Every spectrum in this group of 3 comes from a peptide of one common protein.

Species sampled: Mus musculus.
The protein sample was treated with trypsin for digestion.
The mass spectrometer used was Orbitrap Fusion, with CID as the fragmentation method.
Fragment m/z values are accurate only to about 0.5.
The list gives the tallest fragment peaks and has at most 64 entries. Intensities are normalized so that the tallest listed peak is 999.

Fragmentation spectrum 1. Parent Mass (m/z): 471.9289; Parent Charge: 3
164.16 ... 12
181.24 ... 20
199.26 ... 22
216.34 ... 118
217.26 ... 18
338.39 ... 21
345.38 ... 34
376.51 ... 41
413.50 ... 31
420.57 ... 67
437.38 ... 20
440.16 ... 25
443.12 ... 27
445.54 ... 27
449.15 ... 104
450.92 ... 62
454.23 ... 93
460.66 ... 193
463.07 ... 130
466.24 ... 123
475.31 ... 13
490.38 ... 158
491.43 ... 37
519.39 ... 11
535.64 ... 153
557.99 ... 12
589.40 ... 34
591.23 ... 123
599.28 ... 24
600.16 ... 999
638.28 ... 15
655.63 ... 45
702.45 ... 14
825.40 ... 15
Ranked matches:
1. SQEMVHLVNK(+229.16) [confident]
Matched peaks:
199.26,b2-17
216.34,b2
345.38,b3
376.51,y1
413.50,b7^2
420.57,y5^2
443.12,y9^3
454.23,b8-18^2
463.07,b8^2
466.24,parent-18^3
490.38,y2
491.43,y2 13C
535.64,y7^2
591.23,y8-18^2
600.16,y8^2

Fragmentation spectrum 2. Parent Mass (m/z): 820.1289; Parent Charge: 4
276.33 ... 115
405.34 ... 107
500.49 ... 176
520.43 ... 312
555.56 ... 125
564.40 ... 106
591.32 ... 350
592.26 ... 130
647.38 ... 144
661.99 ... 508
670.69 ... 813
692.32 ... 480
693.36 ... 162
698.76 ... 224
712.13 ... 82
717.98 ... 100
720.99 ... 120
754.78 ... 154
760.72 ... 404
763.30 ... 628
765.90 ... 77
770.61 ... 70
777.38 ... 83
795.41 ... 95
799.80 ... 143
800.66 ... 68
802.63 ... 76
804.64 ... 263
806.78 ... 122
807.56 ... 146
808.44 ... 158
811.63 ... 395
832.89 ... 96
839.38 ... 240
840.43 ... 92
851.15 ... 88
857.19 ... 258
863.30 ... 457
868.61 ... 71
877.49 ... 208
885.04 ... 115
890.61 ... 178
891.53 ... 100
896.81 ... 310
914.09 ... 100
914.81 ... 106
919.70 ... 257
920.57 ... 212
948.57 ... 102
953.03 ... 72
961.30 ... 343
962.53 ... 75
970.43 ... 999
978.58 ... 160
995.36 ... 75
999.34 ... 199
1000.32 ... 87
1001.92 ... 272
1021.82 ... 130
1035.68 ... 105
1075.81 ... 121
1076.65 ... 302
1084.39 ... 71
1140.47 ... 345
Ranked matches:
1. SQEMVHLVNK(+229.16)EPSETPDQC(+57.02)M(+15.99)TADETR [confident]
Matched peaks:
276.33,y2
405.34,y3
591.32,y5
592.26,y5 13C
692.32,y6
693.36,y6 13C
717.98,b17^3
720.99,y12^2
760.72,b18^3
763.30,b11^2
811.63,b12^2
839.38,y7
840.43,y7 13C
868.61,y15-18^2
877.49,y15^2
896.81,b21^3
919.70,b14^2
970.43,b15^2
999.34,y8
1000.32,y8 13C
1021.82,y24^3
1140.47,b18^2

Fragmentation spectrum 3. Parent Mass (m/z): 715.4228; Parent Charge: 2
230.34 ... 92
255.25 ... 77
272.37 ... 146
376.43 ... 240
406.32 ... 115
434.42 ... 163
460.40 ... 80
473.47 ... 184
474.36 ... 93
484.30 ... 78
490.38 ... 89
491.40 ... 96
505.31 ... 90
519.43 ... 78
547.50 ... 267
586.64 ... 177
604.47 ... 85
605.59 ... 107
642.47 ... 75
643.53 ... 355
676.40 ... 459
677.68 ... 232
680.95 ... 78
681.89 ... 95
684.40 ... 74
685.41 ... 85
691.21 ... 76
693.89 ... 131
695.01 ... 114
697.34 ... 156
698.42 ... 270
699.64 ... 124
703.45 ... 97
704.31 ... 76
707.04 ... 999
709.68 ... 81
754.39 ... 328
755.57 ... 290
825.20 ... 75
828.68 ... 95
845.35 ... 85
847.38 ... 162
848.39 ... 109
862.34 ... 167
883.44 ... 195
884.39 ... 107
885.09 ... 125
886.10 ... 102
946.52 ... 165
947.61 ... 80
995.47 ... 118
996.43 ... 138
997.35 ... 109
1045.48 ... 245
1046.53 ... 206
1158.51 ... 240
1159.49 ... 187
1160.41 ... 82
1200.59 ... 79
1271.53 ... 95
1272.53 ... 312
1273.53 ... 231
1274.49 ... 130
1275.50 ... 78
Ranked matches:
1. (+229.16)-GFIEGNVVIPR [confident]
Matched peaks:
255.25,y2-17
406.32,a2
434.42,b2
484.30,y4
519.43,a3
547.50,b3
676.40,b4
697.34,y6
754.39,y7
847.38,b6
848.39,b6 13C
883.44,y8
884.39,y8 13C
946.52,b7
947.61,b7 13C
996.43,y9
997.35,y9 13C
1045.48,b8
1046.53,b8 13C
1158.51,b9
1159.49,b9 13C

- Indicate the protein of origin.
  CD44 antigen (Cd44, P15379).

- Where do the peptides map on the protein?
  GFIEGNVVIPR (82-92), SQEMVHLVNK (742-751), SQEMVHLVNKEPSETPDQCMTADETR (742-767).

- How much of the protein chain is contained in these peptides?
  They cover 5% of the protein, 37 of its 778 residues.